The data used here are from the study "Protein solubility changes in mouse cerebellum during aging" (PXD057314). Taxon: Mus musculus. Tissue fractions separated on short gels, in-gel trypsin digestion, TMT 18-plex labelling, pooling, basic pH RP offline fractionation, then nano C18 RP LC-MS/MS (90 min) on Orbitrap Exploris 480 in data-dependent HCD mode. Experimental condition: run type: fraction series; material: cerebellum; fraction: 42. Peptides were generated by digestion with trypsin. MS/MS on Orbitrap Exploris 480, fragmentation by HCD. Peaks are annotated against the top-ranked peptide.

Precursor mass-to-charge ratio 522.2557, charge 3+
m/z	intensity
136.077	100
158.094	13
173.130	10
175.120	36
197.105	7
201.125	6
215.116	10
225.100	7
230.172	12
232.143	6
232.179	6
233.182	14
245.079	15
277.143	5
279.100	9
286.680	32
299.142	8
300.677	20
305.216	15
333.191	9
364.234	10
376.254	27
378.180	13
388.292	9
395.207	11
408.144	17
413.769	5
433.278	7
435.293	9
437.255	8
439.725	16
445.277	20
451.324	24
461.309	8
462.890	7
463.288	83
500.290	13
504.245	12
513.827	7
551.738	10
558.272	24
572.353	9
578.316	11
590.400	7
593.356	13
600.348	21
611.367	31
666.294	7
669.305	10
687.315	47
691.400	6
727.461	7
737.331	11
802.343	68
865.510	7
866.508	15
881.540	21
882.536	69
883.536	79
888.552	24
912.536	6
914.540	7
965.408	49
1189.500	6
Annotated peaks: y1 (175.120), y2 (232.143), y3 (395.207), y4 (558.272), y5 (687.315), y6 (802.343), y7 (965.408), y8++ (551.738), y9 (1189.500), b1 (376.254), b2 (463.288), b3 (600.348), b3++ (300.677), b5++ (439.725), b6++ (504.245), y1-NH3 (158.094), y2-NH3 (215.116), y3-NH3 (378.180), y5-H2O (669.305), b2-H2O (445.277), a2 (435.293), a3 (572.353), int. SH-CO (197.105), int. SH (225.100), int. DE (245.079), int. YD (279.100), int. YDE (408.144), imm. Y (136.077), cleaved tag (305.216)
First choice: [TMTpro]-ASHYDEYYGR
Estimated confidence: 99%
Runners-up: none
PTMs: a TMTpro tag on the N-terminus; Molecular formula: C64[13C]7H98N16[15N]2O22; Calculated mass: 1563.7279 Da; Mass error: +11.1 ppm; Share of listed intensity explained: 57%; Backbone bonds with an ion: 9 of 9; From protein: U2 small nuclear ribonucleoprotein auxiliary factor 35 kDa subunit-related protein 2 (Zrsr2, Q62377); Residues: 371-380; Organism: Mus musculus; Neutral mass: 1563.745 Da; Order taken from the database: none